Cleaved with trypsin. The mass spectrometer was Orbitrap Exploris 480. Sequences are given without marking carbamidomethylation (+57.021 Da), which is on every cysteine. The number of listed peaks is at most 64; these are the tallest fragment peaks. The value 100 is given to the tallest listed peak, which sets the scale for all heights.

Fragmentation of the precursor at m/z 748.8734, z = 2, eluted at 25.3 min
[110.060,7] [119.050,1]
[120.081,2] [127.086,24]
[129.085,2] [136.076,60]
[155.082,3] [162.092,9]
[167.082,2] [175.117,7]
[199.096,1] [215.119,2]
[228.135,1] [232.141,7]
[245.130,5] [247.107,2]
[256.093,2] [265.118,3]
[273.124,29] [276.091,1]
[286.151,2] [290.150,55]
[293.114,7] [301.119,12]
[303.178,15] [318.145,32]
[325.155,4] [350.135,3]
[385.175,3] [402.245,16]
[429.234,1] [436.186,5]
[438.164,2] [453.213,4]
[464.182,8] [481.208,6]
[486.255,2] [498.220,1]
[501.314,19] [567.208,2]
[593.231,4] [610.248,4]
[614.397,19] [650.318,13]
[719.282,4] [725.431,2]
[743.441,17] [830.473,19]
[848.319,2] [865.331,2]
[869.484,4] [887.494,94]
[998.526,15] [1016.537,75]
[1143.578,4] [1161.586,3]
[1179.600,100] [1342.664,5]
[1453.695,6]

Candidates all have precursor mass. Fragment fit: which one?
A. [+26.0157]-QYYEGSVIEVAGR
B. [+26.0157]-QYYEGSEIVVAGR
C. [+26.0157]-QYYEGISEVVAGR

The answer is B. Matching the b and y ions to the spectrum gives 14 for A, 16 for B and 14 for C.

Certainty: 85%
Peaks accounted for:
mz,ion
1179.600,y(11)
887.494,y(9)
1016.537,y(10)
136.076,imm. Y
290.150,a(2)
318.145,b(2)
127.086,a(1)
830.473,y(8)
614.397,y(6)
501.314,y(5)
743.441,y(7)
402.245,y(4)
998.526,y(10)-H2O
303.178,y(3)
301.119,b(2)-NH3
464.182,b(3)-NH3
175.117,y(1)
293.114,YE internal
232.141,y(2)
481.208,b(3)
1342.664,y(12)
610.248,b(4)
453.213,a(3)
869.484,y(9)-H2O
1161.586,y(11)-H2O
155.082,b(1)
265.118,YE-CO internal
350.135,YEG internal
286.151,y(3)-NH3
865.331,b(7)-H2O
725.431,y(7)-H2O
228.135,VAG internal
429.234,SEIV internal